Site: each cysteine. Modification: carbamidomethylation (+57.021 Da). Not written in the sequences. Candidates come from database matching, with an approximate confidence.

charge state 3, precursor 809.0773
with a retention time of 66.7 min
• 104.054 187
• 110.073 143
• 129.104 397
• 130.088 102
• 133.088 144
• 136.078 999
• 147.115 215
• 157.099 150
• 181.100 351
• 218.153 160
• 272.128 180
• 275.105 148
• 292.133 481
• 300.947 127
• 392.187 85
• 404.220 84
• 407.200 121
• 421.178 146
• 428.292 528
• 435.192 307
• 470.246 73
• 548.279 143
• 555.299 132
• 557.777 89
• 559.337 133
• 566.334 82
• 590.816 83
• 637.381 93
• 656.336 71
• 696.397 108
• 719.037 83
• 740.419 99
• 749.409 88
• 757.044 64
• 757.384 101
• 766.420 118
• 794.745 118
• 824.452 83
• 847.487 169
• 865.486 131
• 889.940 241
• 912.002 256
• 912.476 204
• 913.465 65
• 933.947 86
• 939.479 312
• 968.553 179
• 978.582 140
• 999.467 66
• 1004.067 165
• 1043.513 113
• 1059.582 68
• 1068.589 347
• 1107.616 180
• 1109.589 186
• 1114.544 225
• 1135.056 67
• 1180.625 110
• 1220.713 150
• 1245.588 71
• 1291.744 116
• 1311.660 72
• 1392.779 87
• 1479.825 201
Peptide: [Carbamyl]-IDYIVHQMAMAGLDQHMPLAK (0.75)
Measured neutral mass: 2424.210 Da
Annotated peaks:
  104.054 imm M
  110.073 imm H
  129.104 a1
  130.088 y1-NH3
  136.078 imm Y
  147.115 y1
  157.099 b1
  218.153 y2
  272.128 b2
  392.187 DYI internal
  404.220 y7-NH3 2+
  407.200 a3
  428.292 y4
  435.192 b3
  470.246 y8 2+
  548.279 b4
  555.299 y10 2+
  557.777 b9 2+
  559.337 y5
  590.816 y11 2+
  656.336 y12 2+
  696.397 y6
  757.044 y20 3+
  757.384 y14 2+
  824.452 y7
  889.940 y16 2+
  912.476 b7
  933.947 b16 2+
  939.479 y8
  999.467 b17 2+
  1043.513 b8
  1109.589 y10
  1114.544 b9
  1135.056 y20 2+
  1180.625 y11
  1245.588 b10
  1311.660 y12

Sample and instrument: Protease: trypsin. Mass spectrometer: Q Exactive HF-X. Fragmentation method: HCD.